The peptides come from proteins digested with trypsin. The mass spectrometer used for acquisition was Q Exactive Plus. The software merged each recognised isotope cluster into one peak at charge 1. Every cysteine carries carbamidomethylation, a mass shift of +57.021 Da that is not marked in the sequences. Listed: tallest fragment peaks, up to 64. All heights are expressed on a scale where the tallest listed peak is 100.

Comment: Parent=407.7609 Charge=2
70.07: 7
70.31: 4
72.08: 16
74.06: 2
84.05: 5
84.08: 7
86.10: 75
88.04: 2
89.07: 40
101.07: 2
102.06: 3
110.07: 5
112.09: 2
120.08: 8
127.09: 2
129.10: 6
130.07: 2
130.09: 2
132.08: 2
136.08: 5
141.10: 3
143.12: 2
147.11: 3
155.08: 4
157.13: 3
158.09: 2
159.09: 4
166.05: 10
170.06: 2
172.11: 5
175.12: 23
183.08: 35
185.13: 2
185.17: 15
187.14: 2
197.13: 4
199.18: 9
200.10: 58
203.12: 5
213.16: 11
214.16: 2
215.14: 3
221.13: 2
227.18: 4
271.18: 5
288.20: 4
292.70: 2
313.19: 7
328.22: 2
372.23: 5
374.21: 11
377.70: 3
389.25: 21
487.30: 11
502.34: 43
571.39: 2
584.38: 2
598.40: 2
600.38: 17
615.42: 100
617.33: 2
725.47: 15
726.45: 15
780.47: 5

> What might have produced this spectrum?
AQLITLR
Confidence: 0.95

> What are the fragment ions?
615.42	y5
86.10	immonium L/I
200.10	b2
502.34	y4
183.08	b2-NH3
175.12	y1
389.25	y3
726.45	y6-NH3
725.47	y6-H2O
199.18	internal LI-CO
313.19	b3
172.11	a2
372.23	y3-NH3
84.05	immonium Q-NH3
271.18	y2-NH3
227.18	internal LI
197.13	internal IT-H2O
288.20	y2
215.14	internal IT
74.06	immonium T
187.14	internal IT-CO
101.07	immonium Q
112.09	immonium R-NH3
158.09	y1-NH3
598.40	y5-NH3
328.22	internal LIT

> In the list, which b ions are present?
b2 and b3.

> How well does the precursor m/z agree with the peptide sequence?
Error in ppm: 0.0 (calculated m/z 407.7609).

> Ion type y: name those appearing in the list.
y1, y2, y3, y4 and y5.

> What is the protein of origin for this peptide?
Phosphopantetheinyl transferase (WP5S18C02_49200, A0A6S5JZB3), residues 142 to 148 (other genes whose proteins hold it: 7).